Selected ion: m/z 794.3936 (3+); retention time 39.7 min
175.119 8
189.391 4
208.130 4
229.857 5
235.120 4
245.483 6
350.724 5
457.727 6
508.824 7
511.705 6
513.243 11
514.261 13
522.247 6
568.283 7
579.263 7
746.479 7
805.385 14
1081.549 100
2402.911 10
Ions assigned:
- y1, 175.119
- b8-H2O++, 513.243
- b4, 514.261
- b8++, 522.247
- b6, 805.385
- y9, 1081.549
Match: ERLDYQHTEKPEELVMHAR (prob. 90%)
Cleavages seen: 5 of 18
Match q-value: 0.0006
Order not fixed by the main ion series: E1-D4, Y5-Q6, H7-T8, E9-K10, P11-A18

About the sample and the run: Proteomics-type runs of Bacillus samples. Conditions of this sample: organism: Bacillus sp. enzyme=trypsin.